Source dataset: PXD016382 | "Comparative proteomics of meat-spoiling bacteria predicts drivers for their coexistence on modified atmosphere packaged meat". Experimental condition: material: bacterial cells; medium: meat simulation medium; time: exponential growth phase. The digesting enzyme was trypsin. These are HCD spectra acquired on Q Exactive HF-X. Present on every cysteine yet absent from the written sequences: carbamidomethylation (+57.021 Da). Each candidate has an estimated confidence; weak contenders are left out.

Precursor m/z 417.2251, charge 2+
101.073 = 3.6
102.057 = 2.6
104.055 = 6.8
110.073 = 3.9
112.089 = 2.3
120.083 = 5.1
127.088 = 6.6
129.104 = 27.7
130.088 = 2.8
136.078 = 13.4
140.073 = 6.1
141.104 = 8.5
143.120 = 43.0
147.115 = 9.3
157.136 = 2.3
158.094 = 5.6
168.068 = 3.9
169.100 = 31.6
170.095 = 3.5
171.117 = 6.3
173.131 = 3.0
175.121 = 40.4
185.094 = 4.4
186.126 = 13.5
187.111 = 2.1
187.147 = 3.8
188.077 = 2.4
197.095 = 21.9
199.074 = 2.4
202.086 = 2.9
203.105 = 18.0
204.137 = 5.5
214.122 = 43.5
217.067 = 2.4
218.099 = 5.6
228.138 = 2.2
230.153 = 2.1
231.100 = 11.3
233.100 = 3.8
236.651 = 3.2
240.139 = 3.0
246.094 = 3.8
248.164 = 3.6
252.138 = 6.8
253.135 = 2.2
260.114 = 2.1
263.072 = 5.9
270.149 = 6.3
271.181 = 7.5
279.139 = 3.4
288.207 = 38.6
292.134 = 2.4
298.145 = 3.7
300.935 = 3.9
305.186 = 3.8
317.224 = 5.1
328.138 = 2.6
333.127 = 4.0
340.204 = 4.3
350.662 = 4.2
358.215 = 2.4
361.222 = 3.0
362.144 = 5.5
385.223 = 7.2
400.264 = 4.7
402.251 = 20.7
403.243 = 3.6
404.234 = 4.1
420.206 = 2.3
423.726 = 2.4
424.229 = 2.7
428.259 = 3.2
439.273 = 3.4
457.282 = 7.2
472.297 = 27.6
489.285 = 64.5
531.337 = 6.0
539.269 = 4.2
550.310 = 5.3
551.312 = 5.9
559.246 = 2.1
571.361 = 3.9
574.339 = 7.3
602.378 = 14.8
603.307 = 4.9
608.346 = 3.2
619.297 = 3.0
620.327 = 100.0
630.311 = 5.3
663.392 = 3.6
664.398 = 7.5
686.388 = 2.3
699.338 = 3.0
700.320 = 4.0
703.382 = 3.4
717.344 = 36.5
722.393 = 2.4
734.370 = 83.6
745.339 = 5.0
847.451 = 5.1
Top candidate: VNMSNIR
Estimated confidence: 99%
Modified residues: none; Molecular formula: C33H60N12O11S; Theoretical neutral mass: 832.4225 Da; Precursor mass error: +15.7 ppm; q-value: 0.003; Observed mass: 832.436 Da; Order taken from the database: none
Labelled peaks:
ion	m/z
imm M	104.055
imm R-17	112.089
y1-17	158.094
y1	175.121
a2	186.126
b2-17	197.095
SN internal	202.086
b2	214.122
NM-28 internal	218.099
NI internal	228.138
NM internal	246.094
y2-17	271.181
y2	288.207
b3-17	328.138
NMS internal	333.127
y3-17	385.223
y3	402.251
y4	489.285
y5	620.327
y6-17	717.344
y6	734.370